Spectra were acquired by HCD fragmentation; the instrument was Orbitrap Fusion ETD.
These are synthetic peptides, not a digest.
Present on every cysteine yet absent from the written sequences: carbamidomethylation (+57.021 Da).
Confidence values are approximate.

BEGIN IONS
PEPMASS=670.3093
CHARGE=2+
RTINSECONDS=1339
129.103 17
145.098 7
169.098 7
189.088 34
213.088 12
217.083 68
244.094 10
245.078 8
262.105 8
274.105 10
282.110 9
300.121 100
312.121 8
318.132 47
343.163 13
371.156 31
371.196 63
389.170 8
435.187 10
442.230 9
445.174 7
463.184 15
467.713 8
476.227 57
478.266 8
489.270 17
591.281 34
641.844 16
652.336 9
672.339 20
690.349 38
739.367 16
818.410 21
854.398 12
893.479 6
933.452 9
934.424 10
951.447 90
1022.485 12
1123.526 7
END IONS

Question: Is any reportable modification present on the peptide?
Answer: None to report.

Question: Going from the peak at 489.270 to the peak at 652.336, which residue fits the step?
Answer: Peak-to-peak difference 163.066; matches tyrosine (Y), residue mass 163.063.

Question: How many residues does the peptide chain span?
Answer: 12 residues.

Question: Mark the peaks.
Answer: 262.105 [y2 +QD], 489.270 [y4 +KV], 652.336 [y5 +Y], 739.367 [y6 +S], 854.398 [y7 +D], 951.447 [y8 +P], 476.227 [y8^2+], 1022.485 [y9 +A], 1123.526 [y10 +T], 217.083 [b2 +SE], 318.132 [b3 +T], 389.170 [b4 +A], 244.094 [y2-H2O], 245.078 [y2-NH3], 343.163 [y3-H2O], 934.424 [y8-NH3], 467.713 [y8-NH3^2+], 300.121 [b3-H2O], 371.156 [b4-H2O], 189.088 [a2], 169.098 [internal-AP], 213.088 [internal-PD], 463.184 [internal-PDSY], 478.266 [internal-SYKV], 591.281 [internal-PDSYK], 690.349 [internal-PDSYKV]

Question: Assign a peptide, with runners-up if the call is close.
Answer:
  SETAPDSYKVQD (very high)